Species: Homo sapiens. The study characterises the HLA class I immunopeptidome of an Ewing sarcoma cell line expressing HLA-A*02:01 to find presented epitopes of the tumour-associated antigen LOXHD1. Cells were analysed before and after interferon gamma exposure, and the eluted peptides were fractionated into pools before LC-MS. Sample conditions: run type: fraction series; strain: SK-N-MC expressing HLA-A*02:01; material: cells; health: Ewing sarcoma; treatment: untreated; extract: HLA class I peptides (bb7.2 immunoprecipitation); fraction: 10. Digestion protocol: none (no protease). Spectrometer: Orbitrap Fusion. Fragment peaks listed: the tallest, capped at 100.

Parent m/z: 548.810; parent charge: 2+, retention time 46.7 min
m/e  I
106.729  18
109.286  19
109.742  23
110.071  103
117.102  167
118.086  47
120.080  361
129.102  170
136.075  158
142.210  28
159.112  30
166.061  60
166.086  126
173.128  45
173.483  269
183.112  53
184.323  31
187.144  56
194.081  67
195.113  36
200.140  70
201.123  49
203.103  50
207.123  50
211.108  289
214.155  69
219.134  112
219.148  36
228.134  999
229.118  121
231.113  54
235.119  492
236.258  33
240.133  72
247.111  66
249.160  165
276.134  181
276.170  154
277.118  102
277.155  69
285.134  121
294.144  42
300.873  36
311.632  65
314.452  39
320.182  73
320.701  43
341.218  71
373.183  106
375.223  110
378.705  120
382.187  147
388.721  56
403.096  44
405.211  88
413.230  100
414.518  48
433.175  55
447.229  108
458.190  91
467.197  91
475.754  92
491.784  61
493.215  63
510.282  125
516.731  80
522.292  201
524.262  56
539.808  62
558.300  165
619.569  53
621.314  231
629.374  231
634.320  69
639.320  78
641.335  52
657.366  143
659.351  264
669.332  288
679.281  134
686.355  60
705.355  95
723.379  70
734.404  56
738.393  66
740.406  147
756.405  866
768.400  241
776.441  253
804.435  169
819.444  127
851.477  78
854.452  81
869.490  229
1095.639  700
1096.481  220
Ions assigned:
ion	m/z
y1 +V	118.09
y3 +KE	375.22
y4 +F	522.29
y5 +H	659.35
y6 +P	756.41
y6 2+	378.71
y7 +I	869.49
b2 +VQ	228.13
b3 +I	341.22
y2-H2O	229.12
y5-H2O	641.34
y6-H2O	738.39
y7-H2O	851.48
b2-NH3	211.11
b5-NH3	558.30
a2	200.14
prec-H2O 2+	539.81
int(PHF)	382.19
int(FKE)	405.21
int(HFK)	413.23
int(PHFK)	510.28
int(PHFKE)	639.32
immonium H	110.07
immonium F	120.08
First choice: VQIPHFKEV
How sure: very high, 99%
PTMs: none | Theoretical neutral mass: 1095.6077 Da | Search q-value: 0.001 | Measured neutral mass: 1095.605 Da | Order taken from the database: V1-Q2, K7-E8